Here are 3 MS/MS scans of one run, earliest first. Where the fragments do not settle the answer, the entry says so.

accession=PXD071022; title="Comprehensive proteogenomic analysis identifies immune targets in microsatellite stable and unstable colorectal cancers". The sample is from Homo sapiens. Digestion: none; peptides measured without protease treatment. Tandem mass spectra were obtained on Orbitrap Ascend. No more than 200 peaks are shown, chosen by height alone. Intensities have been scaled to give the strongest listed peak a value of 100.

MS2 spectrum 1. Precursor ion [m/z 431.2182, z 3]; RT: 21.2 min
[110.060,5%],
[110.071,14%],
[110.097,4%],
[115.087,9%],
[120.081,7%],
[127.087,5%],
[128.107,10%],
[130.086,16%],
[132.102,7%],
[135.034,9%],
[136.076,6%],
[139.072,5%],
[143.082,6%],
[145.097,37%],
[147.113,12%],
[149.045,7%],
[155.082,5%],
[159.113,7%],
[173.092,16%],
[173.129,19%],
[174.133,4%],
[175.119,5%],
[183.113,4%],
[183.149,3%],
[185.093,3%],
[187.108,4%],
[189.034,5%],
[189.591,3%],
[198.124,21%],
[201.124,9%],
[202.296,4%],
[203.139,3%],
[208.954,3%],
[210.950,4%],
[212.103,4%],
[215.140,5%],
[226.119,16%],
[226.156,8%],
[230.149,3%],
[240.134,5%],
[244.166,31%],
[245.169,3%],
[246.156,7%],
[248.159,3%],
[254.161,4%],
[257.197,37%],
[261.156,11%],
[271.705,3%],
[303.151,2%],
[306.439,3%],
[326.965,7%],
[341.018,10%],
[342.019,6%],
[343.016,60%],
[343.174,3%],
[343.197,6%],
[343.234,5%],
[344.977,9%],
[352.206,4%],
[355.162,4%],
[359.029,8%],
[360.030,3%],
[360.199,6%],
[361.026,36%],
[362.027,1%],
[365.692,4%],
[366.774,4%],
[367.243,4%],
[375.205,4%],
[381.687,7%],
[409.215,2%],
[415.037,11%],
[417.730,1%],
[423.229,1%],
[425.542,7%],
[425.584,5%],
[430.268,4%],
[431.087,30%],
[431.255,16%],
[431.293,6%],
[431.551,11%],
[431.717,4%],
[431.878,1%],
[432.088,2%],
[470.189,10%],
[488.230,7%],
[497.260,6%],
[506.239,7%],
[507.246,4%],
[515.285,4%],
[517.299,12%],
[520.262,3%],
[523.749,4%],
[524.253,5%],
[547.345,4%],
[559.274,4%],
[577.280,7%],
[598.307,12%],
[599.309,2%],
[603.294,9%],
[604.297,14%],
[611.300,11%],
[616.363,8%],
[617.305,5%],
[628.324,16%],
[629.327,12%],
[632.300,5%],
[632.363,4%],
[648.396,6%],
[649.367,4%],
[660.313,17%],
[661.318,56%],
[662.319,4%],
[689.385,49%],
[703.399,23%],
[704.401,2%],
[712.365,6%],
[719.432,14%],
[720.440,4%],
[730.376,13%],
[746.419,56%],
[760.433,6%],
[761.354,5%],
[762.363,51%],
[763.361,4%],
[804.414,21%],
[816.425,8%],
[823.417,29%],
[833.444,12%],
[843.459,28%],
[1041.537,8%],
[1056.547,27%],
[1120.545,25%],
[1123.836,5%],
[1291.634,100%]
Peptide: RAMEARAMEAR
Estimated probability: 0.85
Other possibilities: something else (confidence 0.15)
Modified residues: none; Error: +3.3 ppm; Source protein: Cleavage stimulation factor subunit 2 (CSTF2, P33240)
Marked peaks: 175.119 [y1]; 246.156 [y2]; 375.205 [y3]; 506.239 [y4]; 577.280 [y5]; 804.414 [y7]; 488.230 [b4]; 559.274 [b5]; 523.749 [b9++]; 425.542 [prec-NH3+++]; 1291.634 [prec]; 507.246 [y4 13C]

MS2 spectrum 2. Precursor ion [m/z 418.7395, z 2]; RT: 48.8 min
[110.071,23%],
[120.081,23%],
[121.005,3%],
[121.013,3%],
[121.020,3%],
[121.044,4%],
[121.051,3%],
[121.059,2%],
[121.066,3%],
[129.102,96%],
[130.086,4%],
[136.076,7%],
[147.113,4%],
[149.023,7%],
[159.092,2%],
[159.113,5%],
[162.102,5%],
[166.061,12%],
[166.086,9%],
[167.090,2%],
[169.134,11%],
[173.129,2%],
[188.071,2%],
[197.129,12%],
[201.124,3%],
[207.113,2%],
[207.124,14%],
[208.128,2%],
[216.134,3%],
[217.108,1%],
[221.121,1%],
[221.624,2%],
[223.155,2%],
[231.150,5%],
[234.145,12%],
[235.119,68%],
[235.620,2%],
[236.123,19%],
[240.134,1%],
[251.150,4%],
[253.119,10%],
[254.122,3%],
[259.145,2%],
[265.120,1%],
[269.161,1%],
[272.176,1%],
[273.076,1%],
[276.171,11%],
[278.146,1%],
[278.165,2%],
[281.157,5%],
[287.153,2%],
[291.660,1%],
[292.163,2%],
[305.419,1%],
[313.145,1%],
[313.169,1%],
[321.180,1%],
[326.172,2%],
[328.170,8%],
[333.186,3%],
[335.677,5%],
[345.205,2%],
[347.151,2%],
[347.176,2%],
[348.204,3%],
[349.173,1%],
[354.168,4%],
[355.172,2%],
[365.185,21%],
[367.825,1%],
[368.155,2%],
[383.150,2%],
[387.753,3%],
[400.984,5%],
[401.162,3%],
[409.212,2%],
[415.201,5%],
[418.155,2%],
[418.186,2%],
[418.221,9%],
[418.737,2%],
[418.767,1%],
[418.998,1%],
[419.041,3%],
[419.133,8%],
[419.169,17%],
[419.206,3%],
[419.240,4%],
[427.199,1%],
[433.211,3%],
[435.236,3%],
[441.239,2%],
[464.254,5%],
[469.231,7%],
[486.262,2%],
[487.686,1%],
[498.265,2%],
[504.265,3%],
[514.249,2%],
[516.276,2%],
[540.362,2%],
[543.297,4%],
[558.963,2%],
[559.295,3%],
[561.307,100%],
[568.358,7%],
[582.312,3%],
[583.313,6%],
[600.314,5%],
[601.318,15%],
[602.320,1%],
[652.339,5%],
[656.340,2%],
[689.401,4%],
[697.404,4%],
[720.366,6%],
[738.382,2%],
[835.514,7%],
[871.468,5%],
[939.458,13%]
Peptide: unassigned

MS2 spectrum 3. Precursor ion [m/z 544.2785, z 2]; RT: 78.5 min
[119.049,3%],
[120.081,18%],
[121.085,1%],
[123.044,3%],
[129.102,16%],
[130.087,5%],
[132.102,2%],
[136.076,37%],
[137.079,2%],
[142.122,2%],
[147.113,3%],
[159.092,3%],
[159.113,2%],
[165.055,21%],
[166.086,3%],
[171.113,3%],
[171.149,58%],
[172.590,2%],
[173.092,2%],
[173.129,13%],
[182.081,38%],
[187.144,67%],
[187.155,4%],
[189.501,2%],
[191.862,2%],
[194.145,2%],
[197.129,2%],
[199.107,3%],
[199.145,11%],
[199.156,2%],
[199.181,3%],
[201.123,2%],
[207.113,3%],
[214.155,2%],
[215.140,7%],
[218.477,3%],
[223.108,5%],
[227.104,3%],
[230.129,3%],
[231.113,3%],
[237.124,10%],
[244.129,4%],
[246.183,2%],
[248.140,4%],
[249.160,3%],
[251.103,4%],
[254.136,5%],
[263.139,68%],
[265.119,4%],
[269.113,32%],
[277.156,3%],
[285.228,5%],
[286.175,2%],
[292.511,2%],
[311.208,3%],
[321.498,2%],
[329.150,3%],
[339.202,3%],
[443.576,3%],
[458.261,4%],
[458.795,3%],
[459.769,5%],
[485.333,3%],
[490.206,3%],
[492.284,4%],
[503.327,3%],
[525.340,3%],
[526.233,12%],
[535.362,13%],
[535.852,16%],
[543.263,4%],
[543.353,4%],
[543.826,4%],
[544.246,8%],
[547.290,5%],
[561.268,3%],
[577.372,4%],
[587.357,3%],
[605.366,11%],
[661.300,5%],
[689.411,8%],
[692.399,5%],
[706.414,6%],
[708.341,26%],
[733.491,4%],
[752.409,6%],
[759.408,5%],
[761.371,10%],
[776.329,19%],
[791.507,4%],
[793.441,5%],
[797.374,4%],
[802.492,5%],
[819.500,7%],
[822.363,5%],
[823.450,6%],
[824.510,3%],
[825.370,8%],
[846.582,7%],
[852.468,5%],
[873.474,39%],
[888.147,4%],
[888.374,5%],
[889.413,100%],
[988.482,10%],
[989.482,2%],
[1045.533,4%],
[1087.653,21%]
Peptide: VVLDKTCFY
Estimated probability: 0.95
Modified residues: none; Error: +0.4 ppm; Source protein: Alanine--tRNA ligase, cytoplasmic (AARS1, P49588)
Marked peaks: 182.081 [y1]; 329.150 [y2]; 661.300 [y5]; 776.329 [y6]; 889.413 [y7]; 988.482 [y8]; 199.145 [b2]; 759.408 [b7]; 171.149 [a2]; 458.261 [internal LDKT]; 120.081 [immonium F]; 136.076 [immonium Y]; 121.085 [immonium F 13C]; 137.079 [immonium Y 13C]; 989.482 [y8 13C]